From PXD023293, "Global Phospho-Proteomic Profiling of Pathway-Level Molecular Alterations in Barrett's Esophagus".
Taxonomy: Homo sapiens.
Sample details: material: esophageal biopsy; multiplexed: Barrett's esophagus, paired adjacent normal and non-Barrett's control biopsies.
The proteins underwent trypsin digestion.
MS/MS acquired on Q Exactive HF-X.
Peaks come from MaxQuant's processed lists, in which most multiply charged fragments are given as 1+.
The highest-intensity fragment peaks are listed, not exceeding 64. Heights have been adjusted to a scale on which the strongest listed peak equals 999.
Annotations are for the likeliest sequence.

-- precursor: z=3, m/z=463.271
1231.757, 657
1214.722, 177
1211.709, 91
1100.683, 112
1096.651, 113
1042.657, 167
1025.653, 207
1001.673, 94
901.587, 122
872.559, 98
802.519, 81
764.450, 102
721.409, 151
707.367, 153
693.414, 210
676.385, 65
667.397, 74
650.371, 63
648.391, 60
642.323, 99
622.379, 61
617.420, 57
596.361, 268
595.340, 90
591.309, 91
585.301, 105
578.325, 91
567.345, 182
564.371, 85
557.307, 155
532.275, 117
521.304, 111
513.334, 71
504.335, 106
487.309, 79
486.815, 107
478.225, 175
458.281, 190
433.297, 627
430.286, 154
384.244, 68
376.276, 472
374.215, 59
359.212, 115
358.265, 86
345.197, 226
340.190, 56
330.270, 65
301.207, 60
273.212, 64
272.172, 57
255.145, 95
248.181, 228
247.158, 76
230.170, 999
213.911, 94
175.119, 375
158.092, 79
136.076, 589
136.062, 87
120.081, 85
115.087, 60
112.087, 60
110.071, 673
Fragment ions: 376.276 -> y1; 433.297 -> y2; 596.361 -> y3; 667.397 -> y4; 650.371 -> b3; 721.409 -> b4; 358.265 -> y1-H2O; 330.270 -> a1; 622.379 -> a3; 693.414 -> a4; 136.076 -> imm(Y); 230.170 -> intact tag
Best match: K[TMT6plex]YEAAYGK[TMT6plex] - tentative or [TMT6plex]-KYEAAYGK[TMT6plex] - doubtful
Protein: Trifunctional enzyme subunit alpha, mitochondrial (HADHA, P40939)
Residues: 735-742